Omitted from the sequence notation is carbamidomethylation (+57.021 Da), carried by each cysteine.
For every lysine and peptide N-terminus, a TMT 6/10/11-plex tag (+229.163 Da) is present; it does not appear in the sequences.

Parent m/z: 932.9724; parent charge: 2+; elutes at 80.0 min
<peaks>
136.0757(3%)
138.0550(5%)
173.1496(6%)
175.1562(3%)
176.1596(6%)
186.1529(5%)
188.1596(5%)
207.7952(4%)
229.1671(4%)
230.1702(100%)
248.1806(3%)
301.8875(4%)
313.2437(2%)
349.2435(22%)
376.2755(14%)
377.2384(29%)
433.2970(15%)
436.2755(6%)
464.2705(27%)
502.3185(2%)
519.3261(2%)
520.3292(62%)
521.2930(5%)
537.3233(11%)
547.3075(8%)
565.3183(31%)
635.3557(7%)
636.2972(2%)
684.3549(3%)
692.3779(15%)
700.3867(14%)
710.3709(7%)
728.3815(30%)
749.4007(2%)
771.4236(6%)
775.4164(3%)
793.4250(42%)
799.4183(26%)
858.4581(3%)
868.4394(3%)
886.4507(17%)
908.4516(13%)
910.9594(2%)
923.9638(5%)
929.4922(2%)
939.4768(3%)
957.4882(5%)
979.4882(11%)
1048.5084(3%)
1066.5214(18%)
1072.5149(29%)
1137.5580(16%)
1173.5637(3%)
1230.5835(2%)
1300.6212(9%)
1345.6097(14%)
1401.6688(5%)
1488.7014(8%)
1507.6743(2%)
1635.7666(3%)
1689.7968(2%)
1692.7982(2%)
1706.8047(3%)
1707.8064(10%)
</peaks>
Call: FSTYASADTGDSGK
Conf.: near certain, 99%
Alternative assignments: nothing close
Formula: C75[13C]8H127N17[15N]2O29 | Monoisotopic mass: 1863.9256 Da | Precursor mass error: +2.5 ppm | Backbone bonds with an ion: 13 of 13 | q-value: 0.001 | Protein match: Myosin-6 (Myh6, Q02566) | Observed mass: 1863.930 Da | Cleavage: one end was not made by the enzyme
Ions assigned: intact tag 230.17, y3 520.33, y6 793.43, b3 565.32, b4 728.38, b8 1072.51, b1 377.24, b2 464.27, b5 799.42, a1 349.24, y9 1066.52, b6 886.45, y10 1137.56, y2 433.30, y5 692.38, a4 700.39, y1 376.28, b11 1345.61, y7 908.45, y8 979.49, a3 537.32, y11 1300.62, b3-H2O 547.31, y13 1488.70, y4 635.36, b4-H2O 710.37, a5 771.42, a2 436.28, b7 957.49, y12 1401.67, precursor-H2O^2 923.96, Y immonium 136.08, b6-H2O 868.44, b9 1173.56, y6-H2O 775.42, b7-H2O 939.48, y9-H2O 1048.51, a6 858.46, a7 929.49, b10 1230.58, y3-H2O 502.32

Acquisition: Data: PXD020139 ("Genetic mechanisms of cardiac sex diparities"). Organism: Mus musculus. The sample: material: heart; mixed conditions: sexes and strains or genotypes in one TMT set; fraction: 3. Cleavage enzyme: trypsin. Acquired on Q Exactive HF with HCD.